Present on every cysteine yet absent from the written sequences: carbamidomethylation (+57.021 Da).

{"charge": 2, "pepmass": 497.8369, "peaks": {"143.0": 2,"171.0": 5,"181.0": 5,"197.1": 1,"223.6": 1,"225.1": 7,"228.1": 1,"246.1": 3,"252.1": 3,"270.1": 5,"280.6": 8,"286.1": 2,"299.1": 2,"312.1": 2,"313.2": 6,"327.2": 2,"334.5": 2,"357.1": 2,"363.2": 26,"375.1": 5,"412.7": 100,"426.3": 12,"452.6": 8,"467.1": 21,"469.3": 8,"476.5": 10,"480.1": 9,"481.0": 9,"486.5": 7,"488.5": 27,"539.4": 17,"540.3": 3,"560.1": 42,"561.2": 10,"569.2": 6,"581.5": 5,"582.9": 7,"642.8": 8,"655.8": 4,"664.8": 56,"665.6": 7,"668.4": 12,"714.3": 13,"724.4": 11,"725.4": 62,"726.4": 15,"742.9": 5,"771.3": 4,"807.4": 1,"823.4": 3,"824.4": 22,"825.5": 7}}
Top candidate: GLVGEIIK[Label:2H(4)]R[Label:13C(6)] (confidence 99%)
Mods: a SILAC label on K8 and a heavy SILAC label on R9 | Theoretical neutral mass: 993.6580 Da | Mass error: +1.3 ppm | Share of listed intensity explained: 56% | Bonds covered: 8 of 8 | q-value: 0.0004 | Neutral mass: 993.659 Da | Residues whose order the peaks leave open: none
Labelled peaks: 143.0: a2, 171.0: b2, 181.0: y1, 252.1: b3-H2O, 270.1: b3, 313.2: y2, 327.2: b4, 363.2: y6 2+, 412.7: y7 2+, 426.3: y3, 469.3: y8 2+, 488.5: prec-H2O 2+, 539.4: y4, 540.3: y4 iso1, 569.2: b6, 668.4: y5, 725.4: y6, 726.4: y6 iso1, 807.4: y7-NH3, 824.4: y7, 825.5: y7 iso1

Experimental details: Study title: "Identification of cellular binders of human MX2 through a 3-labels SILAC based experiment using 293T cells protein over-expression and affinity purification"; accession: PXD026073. organism=Homo sapiens. SILAC-labelled 293T cells transfected with tagged constructs; streptavidin affinity purification; pooled samples on SDS-PAGE, in-gel trypsin digestion; nanoLC C18 reversed phase, Orbitrap Velos Pro, data-dependent Top20 CID. Experimental condition: strain: 293T; material: cell lysate; extract: streptavidin affinity purification. Digestion was done with trypsin. What were the spectra measured on? LTQ Orbitrap Velos. The fragment scans are low resolution (about ±0.5 m/z).